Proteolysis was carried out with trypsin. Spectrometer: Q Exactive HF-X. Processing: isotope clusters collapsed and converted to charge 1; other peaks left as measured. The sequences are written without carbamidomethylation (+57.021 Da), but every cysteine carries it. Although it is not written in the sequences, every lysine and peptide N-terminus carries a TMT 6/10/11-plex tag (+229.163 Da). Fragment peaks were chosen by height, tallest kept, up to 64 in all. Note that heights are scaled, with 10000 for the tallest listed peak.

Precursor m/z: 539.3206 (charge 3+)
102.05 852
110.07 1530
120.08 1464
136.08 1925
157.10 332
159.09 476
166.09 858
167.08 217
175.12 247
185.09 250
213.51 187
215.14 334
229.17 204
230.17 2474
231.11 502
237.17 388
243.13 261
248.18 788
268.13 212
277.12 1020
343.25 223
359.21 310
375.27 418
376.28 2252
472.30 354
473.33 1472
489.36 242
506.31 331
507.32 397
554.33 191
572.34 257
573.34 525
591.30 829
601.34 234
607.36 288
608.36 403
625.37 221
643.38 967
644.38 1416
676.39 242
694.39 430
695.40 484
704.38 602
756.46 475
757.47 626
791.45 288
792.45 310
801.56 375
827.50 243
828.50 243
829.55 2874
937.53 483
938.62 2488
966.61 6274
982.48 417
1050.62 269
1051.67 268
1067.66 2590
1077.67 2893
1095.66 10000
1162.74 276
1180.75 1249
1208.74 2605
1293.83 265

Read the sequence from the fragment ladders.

Precursor m/z = 539.3206, charge = 3+, neutral mass = 1614.940 Da.

For the b series, read from the N-terminus and start from a proton (1.007):
b1 343.25: +342.24 = L/I with the terminal +229.16
b2 472.30: +129.05 = E
b3 829.55: +357.25 = K(+229.16)
b4 966.61: +137.06 = H
b5 1095.66: +129.05 = E
b6 1208.74: +113.08 = L/I
Remainder from the last b ion to MH+ minus water: 389.20 = residues not identified by this step

Result: LEKHEL[389.20], incomplete where a mass is shown. L stands for leucine or isoleucine, which have the same mass.

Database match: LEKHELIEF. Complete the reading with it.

IEF accounts for the 389.20 gap (calc. 389.195).
Its calculated mass is 1614.939 Da, and the precursor gives 1614.940.

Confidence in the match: firm, 99%
Fragment annotation: 1095.66 -> b5 | 966.61 -> b4 | 829.55 -> b3 | 1208.74 -> b6 | 1067.66 -> a5 | 938.62 -> a4 | 230.17 -> whole tag | 110.07 -> Imm-H | 120.08 -> Imm-F | 1180.75 -> a6 | 277.12 -> y2-H2O | 166.09 -> y1 | 102.05 -> Imm-E | 801.56 -> a3 | 472.30 -> b2 | 215.14 -> int(EL-CO) | 243.13 -> int(EL) | 343.25 -> b1